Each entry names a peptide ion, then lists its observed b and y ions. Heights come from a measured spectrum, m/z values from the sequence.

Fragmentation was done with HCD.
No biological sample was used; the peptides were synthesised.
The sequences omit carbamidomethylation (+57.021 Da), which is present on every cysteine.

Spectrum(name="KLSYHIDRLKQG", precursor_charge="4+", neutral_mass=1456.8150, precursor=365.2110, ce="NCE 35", msms=[(204.098, 0.175, "y2"), (242.186, 0.076, "b2"), (301.193, 0.075, "y5++"), (315.174, 0.029, "b5++"), (322.854, 0.147, "y8+++"), (329.218, 0.024, "b3"), (332.193, 0.064, "y3"), (358.706, 0.101, "y6++"), (376.217, 0.065, "b9+++"), (377.209, 0.057, "y9+++"), (406.219, 0.122, "y10+++"), (415.248, 0.261, "y7++"), (418.915, 0.027, "b10+++"), (443.914, 0.094, "y11+++"), (483.778, 1.000, "y8++"), (492.282, 0.056, "b4"), (507.280, 0.235, "b8++"), (563.822, 0.158, "b9++"), (565.309, 0.166, "y9++"), (601.378, 0.067, "y5"), (608.825, 0.387, "y10++"), (629.341, 0.031, "b5"), (716.405, 0.328, "y6"), (829.489, 0.388, "y7"), (966.548, 0.066, "y8"), (1013.553, 0.073, "b8")])

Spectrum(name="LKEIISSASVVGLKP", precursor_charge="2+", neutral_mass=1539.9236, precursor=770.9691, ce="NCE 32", msms=[(116.071, 0.329, "y1"), (242.186, 0.901, "b2"), (244.166, 0.542, "y2"), (371.229, 1.000, "b3"), (414.271, 0.245, "y4"), (484.313, 0.635, "b4"), (513.340, 0.160, "y5"), (597.397, 0.277, "b5"), (612.408, 0.079, "y6"), (684.429, 0.059, "b6"), (699.440, 0.079, "y7"), (714.427, 0.135, "y14++"), (771.461, 0.338, "b7"), (842.498, 0.075, "b8"), (857.509, 0.194, "y9"), (929.530, 0.130, "b9"), (944.541, 0.694, "y10"), (1028.599, 0.102, "b10"), (1057.625, 0.701, "y11"), (1127.667, 0.108, "b11"), (1170.709, 0.381, "y12"), (1184.688, 0.261, "b12"), (1297.773, 0.242, "b13"), (1299.752, 0.532, "y13")])

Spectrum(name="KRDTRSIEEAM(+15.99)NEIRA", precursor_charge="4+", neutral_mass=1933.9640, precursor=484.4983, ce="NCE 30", msms=[(246.156, 0.091, "y2"), (301.666, 0.008, "y5++"), (329.517, 0.011, "b8+++"), (359.240, 0.439, "y3"), (372.532, 0.065, "b9+++"), (375.184, 0.032, "y6++"), (396.211, 0.095, "b10+++"), (400.230, 0.151, "b3"), (429.251, 0.020, "b7++"), (445.222, 0.049, "b11+++"), (483.237, 0.020, "b12+++"), (488.283, 0.155, "y4"), (493.773, 0.089, "b8++"), (526.251, 0.028, "b13+++"), (558.294, 0.454, "b9++"), (593.812, 1.000, "b10++"), (596.287, 0.011, "y10++"), (602.326, 0.456, "y5"), (667.330, 0.258, "b11++"), (724.352, 0.116, "b12++"), (749.361, 0.024, "y6"), (788.873, 0.010, "b13++")])

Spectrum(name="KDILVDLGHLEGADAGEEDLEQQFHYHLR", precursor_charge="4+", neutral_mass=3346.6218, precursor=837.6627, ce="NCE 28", msms=[(175.119, 0.547, "y1"), (244.129, 0.314, "b2"), (357.213, 0.399, "b3"), (363.196, 0.275, "y5++"), (425.262, 0.367, "y3"), (470.297, 0.241, "b4"), (496.282, 0.915, "b9++"), (552.824, 0.599, "b10++"), (564.789, 0.238, "y8++"), (569.366, 0.261, "b5"), (617.346, 0.778, "b11++"), (681.375, 0.410, "b13++"), (684.393, 0.647, "b6"), (774.407, 0.407, "b15++"), (826.066, 0.449, "b23+++"), (867.439, 0.312, "b17++"), (872.453, 0.336, "y6"), (900.919, 0.593, "y14++"), (936.437, 0.803, "y15++"), (960.118, 0.512, "y25+++"), (997.813, 0.479, "y26+++"), (1029.469, 0.406, "y17++"), (1035.507, 0.737, "y27+++"), (1057.980, 1.000, "y18++"), (1073.850, 0.993, "y28+++"), (1122.501, 0.965, "y19++"), (1179.043, 0.388, "y20++")])

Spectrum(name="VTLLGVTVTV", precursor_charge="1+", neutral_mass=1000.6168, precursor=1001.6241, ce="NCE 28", msms=[(201.123, 0.174, "b2"), (219.134, 0.233, "y2"), (314.207, 0.226, "b3"), (419.250, 0.093, "y4"), (427.292, 0.214, "b4"), (484.313, 1.000, "b5"), (583.381, 0.995, "b6"), (684.429, 0.711, "b7"), (688.424, 0.119, "y7"), (783.497, 0.225, "b8"), (884.545, 0.245, "b9")])

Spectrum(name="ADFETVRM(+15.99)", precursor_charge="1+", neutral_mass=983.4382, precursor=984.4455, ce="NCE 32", msms=[(334.140, 0.310, "b3"), (463.182, 0.336, "b4"), (522.270, 0.192, "y4"), (564.230, 0.397, "b5"), (663.298, 0.231, "b6"), (798.381, 1.000, "y6"), (819.400, 0.689, "b7")])

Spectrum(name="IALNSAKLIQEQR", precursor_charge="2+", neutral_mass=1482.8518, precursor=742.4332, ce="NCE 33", msms=[(175.119, 0.195, "y1"), (185.128, 0.728, "b2"), (298.213, 0.159, "b3"), (303.178, 0.453, "y2"), (412.255, 0.062, "b4"), (432.220, 0.145, "y3"), (457.775, 0.065, "y7++"), (493.293, 0.054, "y8++"), (499.287, 0.051, "b5"), (536.809, 0.163, "y9++"), (560.279, 0.460, "y4"), (570.325, 0.062, "b6"), (593.831, 0.408, "y10++"), (650.373, 0.782, "y11++"), (673.363, 0.685, "y5"), (685.891, 0.646, "y12++"), (698.420, 0.071, "b7"), (786.447, 1.000, "y6"), (811.504, 0.147, "b8"), (914.542, 0.708, "y7"), (924.588, 0.079, "b9"), (985.579, 0.480, "y8"), (1052.646, 0.016, "b10"), (1072.611, 0.521, "y9"), (1181.689, 0.030, "b11"), (1186.654, 0.543, "y10"), (1299.738, 0.173, "y11"), (1309.747, 0.014, "b12"), (1370.775, 0.030, "y12")])

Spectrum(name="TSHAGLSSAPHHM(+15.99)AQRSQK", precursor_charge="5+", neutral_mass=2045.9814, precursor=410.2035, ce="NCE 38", msms=[(138.089, 0.056, "y2++"), (147.113, 0.272, "y1"), (326.146, 0.603, "b3"), (359.204, 0.170, "y6++"), (362.203, 0.222, "y3"), (380.189, 0.283, "y9+++"), (397.183, 0.277, "b4"), (412.540, 0.253, "y10+++"), (454.204, 1.000, "b5"), (465.230, 0.102, "y12+++"), (501.251, 0.979, "y8++"), (518.305, 0.128, "y4"), (567.289, 0.258, "b6"), (569.780, 0.773, "y9++"), (618.307, 0.728, "y10++"), (646.363, 0.267, "y5"), (653.825, 0.088, "y11++"), (654.321, 0.234, "b7"), (717.400, 0.957, "y6"), (740.857, 0.104, "y13++"), (741.353, 0.193, "b8"), (864.436, 0.323, "y7"), (1001.495, 0.374, "y8")])

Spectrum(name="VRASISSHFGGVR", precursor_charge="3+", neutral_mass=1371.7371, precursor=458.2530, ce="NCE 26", msms=[(175.119, 0.201, "y1"), (256.177, 0.027, "b2"), (268.153, 0.023, "y5++"), (274.187, 0.026, "y2"), (307.685, 0.019, "b6++"), (331.209, 0.047, "y3"), (336.682, 0.273, "y6++"), (351.201, 0.031, "b7++"), (380.198, 0.074, "y7++"), (388.230, 0.790, "y4"), (414.246, 0.054, "b4"), (419.730, 0.359, "b8++"), (423.714, 0.067, "y8++"), (493.264, 0.108, "b9++"), (521.775, 0.050, "b10++"), (523.773, 0.014, "y10++"), (527.330, 0.104, "b5"), (535.299, 1.000, "y5"), (550.286, 0.048, "b11++"), (559.291, 0.059, "y11++"), (599.820, 0.017, "b12++"), (614.362, 0.096, "b6"), (672.358, 0.088, "y6"), (701.394, 0.375, "b7"), (759.390, 0.038, "y7"), (838.453, 0.065, "b8"), (846.422, 0.022, "y8")])

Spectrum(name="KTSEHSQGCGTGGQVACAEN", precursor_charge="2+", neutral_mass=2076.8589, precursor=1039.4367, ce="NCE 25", msms=[(262.103, 0.179, "y2"), (493.171, 0.384, "y4"), (564.208, 0.329, "y5"), (583.283, 0.286, "b5"), (663.277, 0.177, "y6"), (670.315, 0.215, "b6"), (708.302, 0.286, "b14++"), (757.836, 0.201, "b15++"), (793.355, 0.481, "b16++"), (873.370, 0.535, "b17++"), (908.889, 0.567, "b18++"), (973.410, 1.000, "b19++"), (1015.426, 0.204, "b9"), (1173.495, 0.286, "b11"), (1415.597, 0.398, "b14"), (1514.665, 0.518, "b15"), (1585.702, 0.314, "b16")])